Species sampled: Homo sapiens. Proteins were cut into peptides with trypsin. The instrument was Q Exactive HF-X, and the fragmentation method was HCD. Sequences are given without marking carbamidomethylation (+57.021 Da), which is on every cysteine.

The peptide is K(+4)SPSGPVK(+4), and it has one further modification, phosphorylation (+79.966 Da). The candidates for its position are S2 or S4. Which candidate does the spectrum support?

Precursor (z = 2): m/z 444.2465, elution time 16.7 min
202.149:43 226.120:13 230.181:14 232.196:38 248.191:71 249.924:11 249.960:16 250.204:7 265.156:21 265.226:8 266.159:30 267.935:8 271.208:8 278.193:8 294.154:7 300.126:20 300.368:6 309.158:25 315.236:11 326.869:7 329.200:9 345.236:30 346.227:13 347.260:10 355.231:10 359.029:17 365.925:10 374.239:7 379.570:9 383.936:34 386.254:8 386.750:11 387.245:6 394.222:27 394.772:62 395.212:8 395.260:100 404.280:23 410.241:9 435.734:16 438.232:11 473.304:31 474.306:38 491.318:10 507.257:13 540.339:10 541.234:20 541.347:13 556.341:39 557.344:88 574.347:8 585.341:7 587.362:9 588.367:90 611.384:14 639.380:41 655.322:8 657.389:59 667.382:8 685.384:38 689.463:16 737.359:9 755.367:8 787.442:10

K(+4)S(ph)PSGPVK(+4), with S2 as the site. ion(s): b(2) at 300.126, y(5) at 491.318 and y(6) at 588.367 | fits: S2 | does not fit: S4.

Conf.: 99%
Fragment annotation: {"395.260": "p-H3PO4^2", "588.367": "y(6)", "657.389": "y(7)-H3PO4", "202.149": "b(2)-H3PO4", "639.380": "b(7)-H3PO4", "232.196": "y(2)-H2O", "473.304": "y(5)-H2O", "404.280": "y(4)", "300.126": "b(2)", "541.234": "b(5)", "435.734": "p-NH3^2", "491.318": "y(5)", "347.260": "y(3)", "329.200": "y(7)-H3PO4^2", "737.359": "b(7)", "755.367": "y(7)", "250.204": "y(2)"}